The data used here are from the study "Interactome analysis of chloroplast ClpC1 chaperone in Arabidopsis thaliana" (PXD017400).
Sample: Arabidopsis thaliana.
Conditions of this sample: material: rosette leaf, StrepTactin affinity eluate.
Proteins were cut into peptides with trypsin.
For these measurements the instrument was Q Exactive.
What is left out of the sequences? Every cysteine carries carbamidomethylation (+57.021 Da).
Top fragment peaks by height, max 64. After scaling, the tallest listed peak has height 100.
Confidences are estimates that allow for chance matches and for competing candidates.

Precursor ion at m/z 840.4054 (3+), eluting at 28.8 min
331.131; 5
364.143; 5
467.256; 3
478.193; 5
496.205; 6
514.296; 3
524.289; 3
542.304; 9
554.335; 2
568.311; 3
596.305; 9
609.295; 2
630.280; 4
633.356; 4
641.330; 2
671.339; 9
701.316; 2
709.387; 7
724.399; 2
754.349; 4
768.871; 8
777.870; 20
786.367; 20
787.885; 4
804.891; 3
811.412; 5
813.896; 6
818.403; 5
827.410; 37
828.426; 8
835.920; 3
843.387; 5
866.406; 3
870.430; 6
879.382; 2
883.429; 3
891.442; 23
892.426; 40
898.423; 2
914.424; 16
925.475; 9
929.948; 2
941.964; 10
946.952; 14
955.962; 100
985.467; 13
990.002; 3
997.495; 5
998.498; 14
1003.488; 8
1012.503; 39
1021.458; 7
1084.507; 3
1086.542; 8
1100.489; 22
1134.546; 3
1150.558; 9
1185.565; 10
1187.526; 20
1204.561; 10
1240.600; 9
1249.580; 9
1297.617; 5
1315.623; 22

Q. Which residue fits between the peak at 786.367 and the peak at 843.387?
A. It works out to 57.020, which fits glycine (G) (residue mass 57.021).

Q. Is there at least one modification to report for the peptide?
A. No, none to report.

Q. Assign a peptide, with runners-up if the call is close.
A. GNIKEEDGAADSKPAAVQEIFESN
Est. probability: 0.99
Not ruled out: none in contention

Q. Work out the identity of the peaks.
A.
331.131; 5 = ?
364.143; 5 = ?
467.256; 3 = ?
478.193; 5 = y4-H2O
496.205; 6 = y4
514.296; 3 = ?
524.289; 3 = b5-H2O
542.304; 9 = ?
554.335; 2 = ?
568.311; 3 = ?
596.305; 9 = internal PAAVQE
609.295; 2 = y5
630.280; 4 = ?
633.356; 4 = ?
641.330; 2 = ?
671.339; 9 = b6
701.316; 2 = ?
709.387; 7 = ?
724.399; 2 = ?
754.349; 4 = ?
768.871; 8 = b16-H2O++
777.870; 20 = b16++
786.367; 20 = b7
787.885; 4 = ?
804.891; 3 = ?
811.412; 5 = ?
813.896; 6 = ?
818.403; 5 = b17-H2O++
827.410; 37 = b17++
828.426; 8 = ?
835.920; 3 = ?
843.387; 5 = b8
866.406; 3 = ?
870.430; 6 = ?
879.382; 2 = ?
883.429; 3 = ?
891.442; 23 = b18++
892.426; 40 = ?
898.423; 2 = ?
914.424; 16 = b9
925.475; 9 = ?
929.948; 2 = ?
941.964; 10 = ?
946.952; 14 = b19-H2O++
955.962; 100 = b19++
985.467; 13 = b10
990.002; 3 = ?
997.495; 5 = ?
998.498; 14 = ?
1003.488; 8 = b20-H2O++
1012.503; 39 = b20++
1021.458; 7 = ?
1084.507; 3 = ?
1086.542; 8 = ?
1100.489; 22 = b11
1134.546; 3 = ?
1150.558; 9 = b22++
1185.565; 10 = b23-NH3++
1187.526; 20 = b12
1204.561; 10 = ?
1240.600; 9 = ?
1249.580; 9 = ?
1297.617; 5 = b13-H2O
1315.623; 22 = b13

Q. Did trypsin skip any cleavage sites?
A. 1 (after K4).

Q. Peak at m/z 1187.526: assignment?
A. The peak at m/z 1187.526 belongs to b12, i.e. the first 12 residues (GNIKEEDGAADS), charge 1+.

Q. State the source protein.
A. 5'-adenylylsulfate reductase 2, chloroplastic (APR2, P92981), residues 319 to 342 (other genes whose proteins hold it: 5).